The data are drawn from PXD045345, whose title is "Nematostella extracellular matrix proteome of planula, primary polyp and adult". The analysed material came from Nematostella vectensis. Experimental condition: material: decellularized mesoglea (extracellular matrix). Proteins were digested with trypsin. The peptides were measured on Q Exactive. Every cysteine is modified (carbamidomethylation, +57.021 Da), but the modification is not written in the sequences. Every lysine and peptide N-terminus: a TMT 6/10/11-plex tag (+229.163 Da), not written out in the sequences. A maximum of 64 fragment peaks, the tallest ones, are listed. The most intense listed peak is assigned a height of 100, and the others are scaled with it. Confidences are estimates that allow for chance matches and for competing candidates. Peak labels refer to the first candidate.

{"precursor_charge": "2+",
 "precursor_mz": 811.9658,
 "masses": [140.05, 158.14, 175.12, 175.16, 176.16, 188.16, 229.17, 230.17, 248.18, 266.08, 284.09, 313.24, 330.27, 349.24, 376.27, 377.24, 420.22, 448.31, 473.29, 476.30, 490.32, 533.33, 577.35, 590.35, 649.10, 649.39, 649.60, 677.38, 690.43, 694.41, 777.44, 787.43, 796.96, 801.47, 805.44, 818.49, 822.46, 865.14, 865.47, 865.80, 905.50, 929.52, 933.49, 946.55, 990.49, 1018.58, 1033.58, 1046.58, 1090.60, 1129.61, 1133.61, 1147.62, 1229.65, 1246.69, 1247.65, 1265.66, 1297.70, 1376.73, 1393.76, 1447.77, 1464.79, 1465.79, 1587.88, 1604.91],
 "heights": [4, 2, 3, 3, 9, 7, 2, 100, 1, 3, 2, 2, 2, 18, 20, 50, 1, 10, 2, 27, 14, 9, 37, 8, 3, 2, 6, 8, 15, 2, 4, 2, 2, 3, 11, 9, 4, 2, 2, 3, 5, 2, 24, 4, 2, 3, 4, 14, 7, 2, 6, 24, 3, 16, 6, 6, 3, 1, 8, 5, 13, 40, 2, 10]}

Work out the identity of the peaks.
376.27 y1 | 490.32 y2 | 577.35 y3 | 690.43 y4 | 818.49 y5 | 946.55 y6 | 1033.58 y7 | 1090.60 y8 | 1147.62 y9 | 1246.69 y10 | 377.24 b1 | 476.30 b2 | 533.33 b3 | 590.35 b4 | 677.38 b5 | 805.44 b6 | 933.49 b7 | 1046.58 b8 | 1133.61 b9 | 1247.65 b10 | 473.29 y2-NH3 | 801.47 y5-NH3 | 929.52 y6-NH3 | 1129.61 y9-H2O | 787.43 b6-H2O | 349.24 a1 | 448.31 a2 | 649.39 a5 | 777.44 a6 | 905.50 a7 | 1018.58 a8 | 230.17 intact tag

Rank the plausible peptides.
FVGGSQQISNK
Est. probability: 99%

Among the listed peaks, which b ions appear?
b1, b2, b3, b4, b5, b6, b7, b8, b9 and b10.